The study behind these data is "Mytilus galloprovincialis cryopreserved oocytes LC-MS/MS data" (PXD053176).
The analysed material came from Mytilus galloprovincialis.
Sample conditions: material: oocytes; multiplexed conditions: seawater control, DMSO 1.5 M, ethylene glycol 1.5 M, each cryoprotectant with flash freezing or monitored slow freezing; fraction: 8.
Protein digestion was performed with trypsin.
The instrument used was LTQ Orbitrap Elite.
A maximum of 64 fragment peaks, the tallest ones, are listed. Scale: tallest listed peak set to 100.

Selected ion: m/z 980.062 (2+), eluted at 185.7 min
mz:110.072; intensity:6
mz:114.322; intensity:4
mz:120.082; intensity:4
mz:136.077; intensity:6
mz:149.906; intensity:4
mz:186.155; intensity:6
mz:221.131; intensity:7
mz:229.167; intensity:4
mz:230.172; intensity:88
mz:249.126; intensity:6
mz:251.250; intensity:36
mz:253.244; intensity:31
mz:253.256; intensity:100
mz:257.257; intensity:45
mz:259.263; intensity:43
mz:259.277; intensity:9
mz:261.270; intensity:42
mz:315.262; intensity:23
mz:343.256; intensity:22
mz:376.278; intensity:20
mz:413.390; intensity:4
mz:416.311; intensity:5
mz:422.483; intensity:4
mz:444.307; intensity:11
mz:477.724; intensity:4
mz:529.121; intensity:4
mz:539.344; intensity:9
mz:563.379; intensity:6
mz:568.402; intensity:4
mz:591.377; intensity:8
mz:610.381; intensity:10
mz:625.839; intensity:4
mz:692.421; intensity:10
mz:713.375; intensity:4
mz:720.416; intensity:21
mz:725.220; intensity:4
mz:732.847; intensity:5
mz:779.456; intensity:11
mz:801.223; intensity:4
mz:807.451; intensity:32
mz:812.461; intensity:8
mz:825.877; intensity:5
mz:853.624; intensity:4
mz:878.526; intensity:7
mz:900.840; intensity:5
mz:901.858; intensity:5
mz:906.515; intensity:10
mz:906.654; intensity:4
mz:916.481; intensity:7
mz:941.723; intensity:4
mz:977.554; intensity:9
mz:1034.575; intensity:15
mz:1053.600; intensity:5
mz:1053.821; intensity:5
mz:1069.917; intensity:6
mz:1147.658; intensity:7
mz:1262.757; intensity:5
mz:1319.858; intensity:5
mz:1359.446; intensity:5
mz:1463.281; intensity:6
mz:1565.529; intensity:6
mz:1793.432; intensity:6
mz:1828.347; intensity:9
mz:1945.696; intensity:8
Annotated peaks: 376.278: y1 +K[TMT6plex]; 539.344: y2 +Y; 610.381: y3 +A; 812.461: y5 +MA; 1053.600: y8 +AGI; 343.256: b1 +[TMT6plex]-I; 444.307: b2 +T; 591.377: b3 +F; 720.416: b4 +E; 807.451: b5 +S; 906.515: b6 +V; 977.554: b7 +A; 1034.575: b8 +G; 1147.658: b9 +I; 315.262: a1; 416.311: a2; 563.379: a3; 692.421: a4; 779.456: a5; 878.526: a6; 120.082: Imm-F; 136.077: Imm-Y; 230.172: cleaved tag
Ranked matches:
#1 [TMT6plex]-ITFESVAGIMAAYK[TMT6plex] (99%)
Modified residues: a TMT 6/10/11-plex tag on the N-terminus and a TMT 6/10/11-plex tag on K14 | Molecular formula: C85[13C]8H149N17[15N]2O24S | Calculated mass: 1958.0953 Da | Explained intensity: 42% | Cleavages seen: 12 of 13 | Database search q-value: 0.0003 | Residues the ladder does not order: M10-A11